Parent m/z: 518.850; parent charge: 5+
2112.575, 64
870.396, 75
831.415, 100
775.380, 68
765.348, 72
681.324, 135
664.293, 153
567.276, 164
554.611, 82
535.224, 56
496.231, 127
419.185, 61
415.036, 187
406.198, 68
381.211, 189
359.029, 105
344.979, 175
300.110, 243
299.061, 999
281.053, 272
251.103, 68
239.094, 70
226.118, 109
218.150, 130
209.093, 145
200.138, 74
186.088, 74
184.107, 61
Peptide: NKYEDTNKHLFGVDFTNADYAK
Probability correct: 90%
Calculated mass: 2589.2136 Da
Bonds covered: 6 of 21
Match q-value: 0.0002
From protein: Pyruvate oxidase (spxB, Q54970)
Residues: 476-497
Taxon: Streptococcus pneumoniae
Order not shown by the fragments: N1-D14, F15-T16, A21-K22
Fragment assignments:
2112.575, 64 (none)
870.396, 75 (none)
831.415, 100 (b14^2)
775.380, 68 (none)
765.348, 72 (y7-NH3)
681.324, 135 (y6)
664.293, 153 (y6-NH3)
567.276, 164 (y5)
554.611, 82 (b14^3)
535.224, 56 (none)
496.231, 127 (y4)
419.185, 61 (none)
415.036, 187 (none)
406.198, 68 (none)
381.211, 189 (y3)
359.029, 105 (none)
344.979, 175 (none)
300.110, 243 (none)
299.061, 999 (none)
281.053, 272 (none)
251.103, 68 (none)
239.094, 70 (none)
226.118, 109 (b2-NH3)
218.150, 130 (y2)
209.093, 145 (none)
200.138, 74 (y2-H2O)
186.088, 74 (none)
184.107, 61 (none)

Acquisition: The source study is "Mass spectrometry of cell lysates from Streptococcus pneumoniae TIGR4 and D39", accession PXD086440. The study covers Streptococcus pneumoniae TIGR4 and Streptococcus pneumoniae D39. Recorded for this sample: strain: TIGR4; genotype: wild type; material: cell lysate; extract: size-exclusion fractions 4-5, >10 kDa, SDS-PAGE band. Proteins were subjected to digestion with trypsin. MS instrument: Q Exactive HF.